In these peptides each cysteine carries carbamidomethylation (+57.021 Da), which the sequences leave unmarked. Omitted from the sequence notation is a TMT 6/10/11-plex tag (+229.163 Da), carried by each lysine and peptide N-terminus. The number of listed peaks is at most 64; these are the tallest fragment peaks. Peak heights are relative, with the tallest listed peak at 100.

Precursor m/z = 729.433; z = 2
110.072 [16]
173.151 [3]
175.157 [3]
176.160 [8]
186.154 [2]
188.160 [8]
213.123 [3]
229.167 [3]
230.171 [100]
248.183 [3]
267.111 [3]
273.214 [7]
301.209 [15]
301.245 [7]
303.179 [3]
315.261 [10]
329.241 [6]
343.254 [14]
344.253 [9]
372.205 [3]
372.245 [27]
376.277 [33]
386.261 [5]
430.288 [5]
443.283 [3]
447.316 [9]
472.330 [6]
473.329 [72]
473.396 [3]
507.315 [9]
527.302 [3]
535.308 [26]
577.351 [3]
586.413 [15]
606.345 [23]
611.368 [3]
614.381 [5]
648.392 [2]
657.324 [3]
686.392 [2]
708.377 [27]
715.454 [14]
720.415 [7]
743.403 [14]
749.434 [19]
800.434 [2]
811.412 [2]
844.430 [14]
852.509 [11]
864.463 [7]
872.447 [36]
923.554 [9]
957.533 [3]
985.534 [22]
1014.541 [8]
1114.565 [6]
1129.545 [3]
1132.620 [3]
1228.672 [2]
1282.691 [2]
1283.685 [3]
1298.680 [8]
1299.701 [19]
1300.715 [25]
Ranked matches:
* AAYAHELPK, near certain
Molecular formula: C62[13C]8H110N14[15N]2O17; Intensity explained: 63%; Bonds covered: 8 of 8; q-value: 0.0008; Observed mass: 1456.851 Da; Peptide ends: one end was not made by the enzyme; Order not fixed by the main ion series: none
Assigned peaks:
| m/z | ion |
|---|---|
| 110.072 | imm. H |
| 230.171 | whole tag |
| 267.111 | int(HE) |
| 273.214 | a1 |
| 301.209 | b1 |
| 344.253 | a2 |
| 372.205 | b5++ |
| 372.245 | b2 |
| 376.277 | y1 |
| 473.329 | y2 |
| 507.315 | a3 |
| 535.308 | b3 |
| 586.413 | y3 |
| 606.345 | b4 |
| 715.454 | y4 |
| 720.415 | precursor-H2O++ |
| 743.403 | b5 |
| 852.509 | y5 |
| 872.447 | b6 |
| 923.554 | y6 |
| 957.533 | a7 |
| 985.534 | b7 |

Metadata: Taxonomy: Homo sapiens. Sample details: run type: fraction series; material: synovial tissue; mixed groups: rheumatoid arthritis pools and osteoarthritis pools; extract: high pH reversed-phase peptide fraction. Peptides were generated by digestion with trypsin. Data were collected with HCD fragmentation on Q Exactive.